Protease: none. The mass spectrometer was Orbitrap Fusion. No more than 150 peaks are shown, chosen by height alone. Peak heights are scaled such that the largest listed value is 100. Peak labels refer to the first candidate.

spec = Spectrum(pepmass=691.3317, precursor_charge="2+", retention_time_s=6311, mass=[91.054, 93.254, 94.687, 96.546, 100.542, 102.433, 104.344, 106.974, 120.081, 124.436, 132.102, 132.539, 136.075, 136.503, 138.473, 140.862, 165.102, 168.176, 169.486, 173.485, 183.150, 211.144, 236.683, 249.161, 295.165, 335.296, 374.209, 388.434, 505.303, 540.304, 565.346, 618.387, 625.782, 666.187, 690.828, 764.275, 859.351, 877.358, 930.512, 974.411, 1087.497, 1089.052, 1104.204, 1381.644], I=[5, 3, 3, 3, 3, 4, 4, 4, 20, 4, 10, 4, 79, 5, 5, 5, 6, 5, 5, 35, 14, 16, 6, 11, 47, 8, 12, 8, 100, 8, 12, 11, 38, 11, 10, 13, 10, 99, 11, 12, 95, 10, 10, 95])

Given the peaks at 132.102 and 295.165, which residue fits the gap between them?
Difference 163.063, in line with tyrosine (Y) (residue mass 163.063).

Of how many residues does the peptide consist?
11 residues in total.

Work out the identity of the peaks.
y1+ +L 132.102
y2+ +Y 295.165
y4+ +PL 505.303
y5+ +I 618.387
b6+ 764.275
b7+ +I 877.358
b8+ +P 974.411
b9+ +L 1087.497
b7-H2O+ 859.351
int(IP-CO) 183.150
int(IP) 211.144
int(PLY) 374.209
immonium F 120.081
immonium Y 136.075

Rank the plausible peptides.
FQEDDEIPLYL
ID confidence: confident, 99%
Other candidates: none in contention

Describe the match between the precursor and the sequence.
That is an error of +2.8 ppm, since the calculated m/z is 691.3297.

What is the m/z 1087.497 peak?
That's b9+ at m/z 1087.497, in other words the first 9 residues (FQEDDEIPL), charge 1+.

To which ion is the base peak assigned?
At m/z 505.303 the ion is y4+, which denotes the last 4 residues (PLYL), charge 1+.